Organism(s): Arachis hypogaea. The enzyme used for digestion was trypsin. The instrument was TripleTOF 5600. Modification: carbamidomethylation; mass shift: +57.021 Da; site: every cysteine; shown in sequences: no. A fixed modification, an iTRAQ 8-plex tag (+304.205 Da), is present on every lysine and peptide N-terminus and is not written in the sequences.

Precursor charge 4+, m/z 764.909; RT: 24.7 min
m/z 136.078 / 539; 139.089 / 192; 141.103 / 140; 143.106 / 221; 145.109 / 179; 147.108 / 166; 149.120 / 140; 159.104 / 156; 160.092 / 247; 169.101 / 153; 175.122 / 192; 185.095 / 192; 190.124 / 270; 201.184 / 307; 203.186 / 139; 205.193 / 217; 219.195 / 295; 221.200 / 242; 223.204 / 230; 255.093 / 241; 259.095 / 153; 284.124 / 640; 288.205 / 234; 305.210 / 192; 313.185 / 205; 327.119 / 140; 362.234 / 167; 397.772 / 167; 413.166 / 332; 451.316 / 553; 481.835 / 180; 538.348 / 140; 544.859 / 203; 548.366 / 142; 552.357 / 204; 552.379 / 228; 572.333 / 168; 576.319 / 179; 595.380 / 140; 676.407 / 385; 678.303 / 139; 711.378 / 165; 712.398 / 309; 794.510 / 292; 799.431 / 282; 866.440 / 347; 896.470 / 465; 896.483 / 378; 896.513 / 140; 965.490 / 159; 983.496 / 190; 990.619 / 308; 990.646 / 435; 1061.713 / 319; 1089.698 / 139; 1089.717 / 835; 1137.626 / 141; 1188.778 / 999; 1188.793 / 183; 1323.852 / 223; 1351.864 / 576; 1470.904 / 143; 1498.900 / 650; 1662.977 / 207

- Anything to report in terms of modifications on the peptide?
  No modifications to list.

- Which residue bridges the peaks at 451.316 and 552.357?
  The step is 101.041; threonine (T) has residue mass 101.048 and matches it.

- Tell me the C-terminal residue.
  K, that is, lysine.

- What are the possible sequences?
  GKPVVVYFYPADESPSCTK (99%)

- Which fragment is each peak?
  451.316 y1, 552.357 y2, 712.398 y3, 799.431 y4, 896.483 y5, 983.496 y6, 362.234 b1, 397.772 b2^2, 990.646 b4, 1089.717 b5, 1188.793 b6, 1351.864 b7, 1498.900 b8, 965.490 y6-H2O, 284.124 internal PAD, 413.166 internal PADE, 136.078 immonium Y